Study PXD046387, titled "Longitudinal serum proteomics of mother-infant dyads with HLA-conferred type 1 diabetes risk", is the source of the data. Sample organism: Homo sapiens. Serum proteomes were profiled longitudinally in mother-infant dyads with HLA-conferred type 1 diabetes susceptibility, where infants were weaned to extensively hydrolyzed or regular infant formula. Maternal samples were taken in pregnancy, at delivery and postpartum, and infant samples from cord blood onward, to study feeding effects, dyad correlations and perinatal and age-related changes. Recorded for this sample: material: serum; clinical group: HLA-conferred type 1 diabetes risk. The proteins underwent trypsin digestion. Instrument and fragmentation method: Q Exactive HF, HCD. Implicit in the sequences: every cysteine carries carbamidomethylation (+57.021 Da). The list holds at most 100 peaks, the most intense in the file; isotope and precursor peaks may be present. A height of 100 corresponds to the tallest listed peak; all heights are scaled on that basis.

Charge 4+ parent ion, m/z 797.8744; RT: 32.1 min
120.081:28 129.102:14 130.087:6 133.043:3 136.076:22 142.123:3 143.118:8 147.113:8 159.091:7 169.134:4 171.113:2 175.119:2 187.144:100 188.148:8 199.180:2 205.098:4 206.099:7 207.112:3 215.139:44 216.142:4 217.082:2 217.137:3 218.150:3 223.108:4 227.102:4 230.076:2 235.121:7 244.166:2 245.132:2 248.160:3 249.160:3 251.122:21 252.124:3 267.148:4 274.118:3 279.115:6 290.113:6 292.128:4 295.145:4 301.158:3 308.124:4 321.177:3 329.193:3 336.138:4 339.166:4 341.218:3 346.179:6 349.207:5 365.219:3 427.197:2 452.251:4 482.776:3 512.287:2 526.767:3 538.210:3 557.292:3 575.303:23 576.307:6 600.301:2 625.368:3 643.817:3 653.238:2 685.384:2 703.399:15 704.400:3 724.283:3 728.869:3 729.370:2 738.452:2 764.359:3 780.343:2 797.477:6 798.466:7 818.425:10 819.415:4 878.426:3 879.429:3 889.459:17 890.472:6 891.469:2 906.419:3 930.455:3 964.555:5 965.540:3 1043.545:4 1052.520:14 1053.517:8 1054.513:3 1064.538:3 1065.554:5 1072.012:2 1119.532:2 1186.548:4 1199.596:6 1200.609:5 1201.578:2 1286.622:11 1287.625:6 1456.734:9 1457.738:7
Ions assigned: 120.081 is F immonium, 129.102 is y(1)-H2O, 130.087 is y(1)-NH3, 136.076 is Y immonium, 143.118 is int GL-CO, 147.113 is y(1), 159.091 is W immonium, 171.113 is int GL, 187.144 is a(2), 188.148 is a(2) M+1, 205.098 is int FG, 215.139 is b(2), 216.142 is b(2) M+1, 217.137 is int LM-CO, 227.102 is int PE, 245.132 is int LM, 248.160 is y(2), 251.122 is int MF-CO, 252.124 is int MF-CO M+1, 274.118 is int FGS-H2O, 279.115 is int MF, 290.113 is int GSY-H2O, 292.128 is int FGS, 308.124 is int GSY, 336.138 is int MFG, 346.179 is b(3), 349.207 is y(3), 526.767 is y(9)++, 557.292 is y(5)-H2O, 575.303 is y(5), 576.307 is y(5) M+1, 600.301 is y(10)++, 643.817 is y(11)++, 685.384 is y(6)-H2O, 703.399 is y(6), 704.400 is y(6) M+1, 728.869 is y(13)++, 729.370 is y(13)++ M+1, 818.425 is y(7), 889.459 is y(8), 1052.520 is y(9), 1053.517 is y(9) M+1, 1054.513 is y(9) M+2, 1072.012 is y(18)-H2O++, 1186.548 is y(20)-NH3++, 1199.596 is y(10), 1200.609 is y(10) M+1, 1286.622 is y(11), 1287.625 is y(11) M+1, 1456.734 is y(13), 1457.738 is y(13) M+1
Ranking:
1. TLMFGSYLDDEKNW[+31.9898]GLSFYADKPETTK (80%)
2. something else (20%)
Precursor neutral mass: 3187.468 Da